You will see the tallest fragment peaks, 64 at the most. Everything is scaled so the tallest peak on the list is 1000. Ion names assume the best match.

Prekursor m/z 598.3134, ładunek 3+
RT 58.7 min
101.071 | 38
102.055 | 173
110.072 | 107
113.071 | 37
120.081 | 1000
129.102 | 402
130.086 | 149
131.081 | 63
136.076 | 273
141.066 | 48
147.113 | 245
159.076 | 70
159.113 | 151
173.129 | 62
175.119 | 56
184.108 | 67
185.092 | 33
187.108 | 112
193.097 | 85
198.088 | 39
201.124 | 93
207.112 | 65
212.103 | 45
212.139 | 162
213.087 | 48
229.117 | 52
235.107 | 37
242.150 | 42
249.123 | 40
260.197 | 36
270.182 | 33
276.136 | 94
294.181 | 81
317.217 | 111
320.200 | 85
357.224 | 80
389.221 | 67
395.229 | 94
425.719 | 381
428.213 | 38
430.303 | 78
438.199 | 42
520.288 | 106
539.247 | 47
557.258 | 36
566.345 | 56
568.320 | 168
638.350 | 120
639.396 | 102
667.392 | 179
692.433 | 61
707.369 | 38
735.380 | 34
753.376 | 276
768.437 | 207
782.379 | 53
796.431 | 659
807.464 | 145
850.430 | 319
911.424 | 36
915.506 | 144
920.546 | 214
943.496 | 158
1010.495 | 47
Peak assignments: 147.113 [y1 +K], 294.181 [y2 +F], 395.229 [y3 +T], 638.350 [y6 +GSV], 753.376 [y7 +N(deam)], 850.430 [y8 +P], 425.719 [y8^2+], 201.124 [b2 +SL], 357.224 [b3 +R], 568.320 [b5 +PN], 667.392 [b6 +V], 796.431 [b7 +E], 943.496 [b8 +F], 129.102 [y1-H2O], 130.086 [y1-NH3], 173.129 [a2], 639.396 [a6], 768.437 [a7], 915.506 [a8], 159.113 [internal-SV-CO], 184.108 [internal-PN-CO], 185.092 [internal-PN(deam)-CO], 187.108 [internal-SV], 212.103 [internal-PN], 213.087 [internal-PN(deam)], 229.117 [internal-VE], 249.123 [internal-TF], 557.258 [internal-PN(deam)GSVT], 102.055 [imm(E)], 120.081 [imm(F)]
Peptide candidates:
1. SLRPNVEFPN(deam)GSVTFK (firm, 99%)
Modified residues: deamidation on N10; Calculated mass: 1791.9155 Da; Share of listed intensity explained: 69%; Bond coverage: 11 of 15; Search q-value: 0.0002; Protein: GEO09167p1 (Nph, Q9VAC4); Residues: 84-99; Protein's organism: Drosophila melanogaster; Residues the ladder does not order: S1-L2, P4-N5, G11-V13

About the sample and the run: The sample under study is from Drosophila melanogaster. Proteolysis: trypsin. Instrument and fragmentation method: Q Exactive, HCD.